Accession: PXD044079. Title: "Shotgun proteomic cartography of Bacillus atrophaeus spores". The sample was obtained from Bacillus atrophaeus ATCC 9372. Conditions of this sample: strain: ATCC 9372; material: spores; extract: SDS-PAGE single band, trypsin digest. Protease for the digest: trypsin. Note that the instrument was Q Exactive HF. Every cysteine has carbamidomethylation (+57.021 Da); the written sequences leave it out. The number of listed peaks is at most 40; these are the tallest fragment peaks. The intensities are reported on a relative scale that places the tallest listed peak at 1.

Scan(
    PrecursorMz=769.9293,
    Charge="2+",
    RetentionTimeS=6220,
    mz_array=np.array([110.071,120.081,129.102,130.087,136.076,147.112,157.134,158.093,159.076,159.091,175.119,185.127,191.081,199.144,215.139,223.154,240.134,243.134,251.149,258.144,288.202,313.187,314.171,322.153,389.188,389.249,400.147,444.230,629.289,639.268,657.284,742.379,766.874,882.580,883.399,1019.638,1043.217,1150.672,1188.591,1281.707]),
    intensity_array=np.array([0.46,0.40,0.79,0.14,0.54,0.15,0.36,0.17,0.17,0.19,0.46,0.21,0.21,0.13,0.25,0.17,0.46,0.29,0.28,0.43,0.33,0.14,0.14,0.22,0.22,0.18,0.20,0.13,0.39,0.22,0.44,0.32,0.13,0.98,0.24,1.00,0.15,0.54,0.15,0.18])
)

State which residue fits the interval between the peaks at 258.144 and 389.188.
That is a gap of 131.044, so it matches methionine (M) (residue mass 131.040).

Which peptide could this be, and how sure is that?
ASVMMHLPALVLTR
Confidence: 0.98
Runners-up: none in contention

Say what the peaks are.
175.119 y1; 389.249 y3; 882.580 y8; 1019.638 y9; 1150.672 y10; 1281.707 y11; 159.076 b2; 258.144 b3; 389.188 b4; 657.284 b6; 158.093 y1-NH3; 240.134 b3-H2O; 639.268 b6-H2O; 629.289 a6; 157.134 internal AL-CO; 185.127 internal AL; 215.139 internal LT; 223.154 internal HL-CO; 251.149 internal HL; 400.147 internal MMH; 110.071 imm(H)